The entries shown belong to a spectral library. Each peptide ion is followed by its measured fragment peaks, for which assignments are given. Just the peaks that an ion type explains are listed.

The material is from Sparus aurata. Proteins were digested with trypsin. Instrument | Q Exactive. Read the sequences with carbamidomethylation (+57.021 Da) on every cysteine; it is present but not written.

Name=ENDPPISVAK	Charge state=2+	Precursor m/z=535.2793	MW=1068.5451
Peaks
1) 84.045|53 [imm. E-H2O]
2) 84.081|34 [imm. K-NH3]
3) 86.097|68 [imm. L/I]
4) 87.055|11 [imm. N]
5) 88.040|12 [imm. D]
6) 102.055|34 [a1]
7) 129.102|53 [y1-H2O]
8) 130.086|17 [y1-NH3]
9) 147.112|34 [y1]
10) 201.122|10 [y2-NH3]
11) 218.149|31 [y2]
12) 226.081|78 [b2-H2O]
13) 244.092|11 [b2]
14) 307.696|10 [y6²⁺]
15) 308.196|11 [internal PPI]
16) 317.217|10 [y3]
17) 341.108|26 [b3-H2O]
18) 356.222|58 [y7²⁺]
19) 404.249|43 [y4]
20) 438.160|15 [b4-H2O]
21) 614.384|84 [y6]
22) 711.437|100 [y7]
ID confidence: very high

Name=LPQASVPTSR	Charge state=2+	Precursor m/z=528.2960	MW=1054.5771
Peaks
1) 84.045|24 [imm. Q-NH3]
2) 86.097|100 [imm. L/I]
3) 101.071|40 [imm. Q]
4) 175.119|22 [y1]
5) 183.149|36 [a2]
6) 211.143|28 [b2]
7) 297.155|22 [internal PQA]
8) 414.222|17 [y8-H2O²⁺]
9) 443.224|16 [y4-NH3]
10) 460.252|68 [y4]
11) 463.241|27 [y9-NH3²⁺]
12) 471.754|79 [y9²⁺]
13) 559.320|25 [y5]
14) 646.349|26 [y6]
15) 717.386|86 [y7]
16) 845.445|48 [y8]
ID confidence: very high

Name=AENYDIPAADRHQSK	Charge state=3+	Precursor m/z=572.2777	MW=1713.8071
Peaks
1) 129.102|36 [y1-H2O]
2) 130.086|19 [y1-NH3]
3) 136.076|31 [imm. Y]
4) 141.102|8 [internal PA-CO]
5) 147.113|28 [y1]
6) 169.097|8 [internal PA]
7) 173.092|62 [a2]
8) 201.087|47 [b2]
9) 234.144|10 [y2]
10) 250.118|20 [internal NY-CO]
11) 278.113|29 [internal NY]
12) 279.096|8 [internal YD]
13) 315.129|9 [b3]
14) 393.140|28 [internal NYD]
15) 496.257|7 [y9-H2O²⁺]
16) 496.753|8 [y9-NH3²⁺]
17) 499.258|7 [y4]
18) 505.261|75 [y9²⁺]
19) 561.804|26 [y10²⁺]
20) 619.315|24 [y11²⁺]
21) 655.363|11 [y5]
22) 700.846|18 [y12²⁺]
23) 757.869|7 [y13²⁺]
24) 841.426|15 [y7]
25) 912.463|13 [y8]
26) 991.507|9 [y9-H2O]
27) 992.495|8 [y9-NH3]
28) 1009.515|100 [y9]
ID confidence: very high